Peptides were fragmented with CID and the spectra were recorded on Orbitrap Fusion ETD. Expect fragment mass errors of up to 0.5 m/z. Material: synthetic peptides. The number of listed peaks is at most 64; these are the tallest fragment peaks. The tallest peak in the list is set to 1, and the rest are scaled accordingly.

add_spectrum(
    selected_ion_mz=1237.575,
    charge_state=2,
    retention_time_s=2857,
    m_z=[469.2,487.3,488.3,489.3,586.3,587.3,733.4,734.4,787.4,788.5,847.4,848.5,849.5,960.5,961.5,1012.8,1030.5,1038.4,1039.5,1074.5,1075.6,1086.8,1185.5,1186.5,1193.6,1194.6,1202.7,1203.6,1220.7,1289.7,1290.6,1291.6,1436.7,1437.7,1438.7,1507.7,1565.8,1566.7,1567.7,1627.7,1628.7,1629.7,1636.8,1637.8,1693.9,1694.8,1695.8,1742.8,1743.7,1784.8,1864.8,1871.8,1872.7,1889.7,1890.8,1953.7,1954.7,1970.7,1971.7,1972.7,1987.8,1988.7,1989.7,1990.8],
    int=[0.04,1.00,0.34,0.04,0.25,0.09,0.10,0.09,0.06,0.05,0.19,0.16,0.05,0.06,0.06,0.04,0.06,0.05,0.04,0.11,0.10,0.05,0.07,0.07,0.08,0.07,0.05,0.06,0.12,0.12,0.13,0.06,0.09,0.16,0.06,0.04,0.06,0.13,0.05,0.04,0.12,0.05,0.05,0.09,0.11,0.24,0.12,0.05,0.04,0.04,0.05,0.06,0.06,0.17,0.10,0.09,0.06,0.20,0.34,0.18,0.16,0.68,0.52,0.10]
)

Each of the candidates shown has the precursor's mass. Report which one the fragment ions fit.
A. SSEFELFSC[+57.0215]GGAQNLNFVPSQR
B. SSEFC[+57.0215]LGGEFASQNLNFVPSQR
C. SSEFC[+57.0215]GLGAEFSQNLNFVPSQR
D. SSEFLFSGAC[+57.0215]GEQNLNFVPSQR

Candidate C: SSEFC[+57.0215]GLGAEFSQNLNFVPSQR.

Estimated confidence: confident, 99%
Marked peaks: 469.2: y4-H2O | 487.3: y4 | 488.3: y4 M+1 | 586.3: y5 | 587.3: y5 M+1 | 733.4: y6 | 847.4: y7 | 960.5: y8 | 1012.8: y18++ | 1038.4: b10 | 1039.5: b10 M+1 | 1074.5: y9 | 1185.5: b11 | 1202.7: y10 | 1289.7: y11 | 1436.7: y12 | 1565.8: y13 | 1627.7: b15 | 1636.8: y14 | 1693.9: y15 | 1871.8: b17-NH3 | 1872.7: b17-NH3 M+1 | 1987.8: b18